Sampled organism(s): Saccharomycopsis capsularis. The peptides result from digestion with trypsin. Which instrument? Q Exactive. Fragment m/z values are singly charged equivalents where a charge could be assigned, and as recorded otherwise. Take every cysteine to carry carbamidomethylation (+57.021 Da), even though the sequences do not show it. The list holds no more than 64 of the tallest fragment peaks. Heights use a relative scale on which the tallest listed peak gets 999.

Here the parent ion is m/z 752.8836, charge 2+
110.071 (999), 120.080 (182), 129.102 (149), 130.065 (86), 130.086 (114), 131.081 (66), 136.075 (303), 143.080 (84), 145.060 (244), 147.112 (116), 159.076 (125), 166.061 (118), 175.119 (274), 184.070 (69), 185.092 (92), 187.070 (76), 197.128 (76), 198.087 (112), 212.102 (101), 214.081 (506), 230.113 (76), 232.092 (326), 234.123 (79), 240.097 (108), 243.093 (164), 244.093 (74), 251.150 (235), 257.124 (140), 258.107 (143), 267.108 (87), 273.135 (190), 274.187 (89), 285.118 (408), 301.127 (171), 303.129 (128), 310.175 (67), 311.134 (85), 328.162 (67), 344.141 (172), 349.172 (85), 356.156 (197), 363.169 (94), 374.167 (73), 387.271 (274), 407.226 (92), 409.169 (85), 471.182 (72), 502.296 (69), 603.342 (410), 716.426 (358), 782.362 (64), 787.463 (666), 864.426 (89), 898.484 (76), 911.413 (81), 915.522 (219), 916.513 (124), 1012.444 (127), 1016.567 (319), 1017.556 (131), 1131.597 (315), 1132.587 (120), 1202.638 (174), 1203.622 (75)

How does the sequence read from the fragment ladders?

A neutral mass of 1503.753 Da follows from the precursor at m/z 752.8836 with charge 2+.

y series | from C-terminus | start H2O + H+ (19.018):
y1 175.119: +156.101 = R
y2 274.187: +99.068 = V
y3 387.271: +113.084 = L/I
y4 502.296: +115.025 = D
y5 603.342: +101.046 = T
y6 716.426: +113.084 = L/I
y7 787.463: +71.037 = A
y8 915.522: +128.059 = Q
y9 1016.567: +101.045 = T
y10 1131.597: +115.030 = D
y11 1202.638: +71.041 = A
Spacing between the final y ion and MH+: 302.12 = residues not identified by this step

b series, read from the N-terminus, starting from a proton (1.007):
b2 145.060: +144.053 = maybe G + S; order not shown
b3 232.092: +87.032 = S
b4 303.129: +71.037 = A
b5 374.167: +71.038 = A

From these steps alone: {144.053}SAADTQALTDLVR. Each L may be isoleucine.

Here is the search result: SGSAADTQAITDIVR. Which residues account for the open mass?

144.053 Da is SG, whose residues add up to 144.053.
Calculated mass 1503.753 Da; observed 1503.753 Da.

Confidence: 0.99
Fragment matches:
131.081  internal-SA-CO
143.080  internal-AA
145.060  b2
159.076  internal-SA
175.119  y1
187.070  internal-AD
212.102  internal-TQ-H2O
214.081  b3-H2O
230.113  internal-TQ
232.092  b3
258.107  internal-AAD
274.187  y2
285.118  b4-H2O
303.129  b4
356.156  b5-H2O
374.167  b5
387.271  y3
471.182  b6-H2O
502.296  y4
603.342  y5
716.426  y6
787.463  y7
898.484  y8-NH3
915.522  y8
1016.567  y9
1131.597  y10
1202.638  y11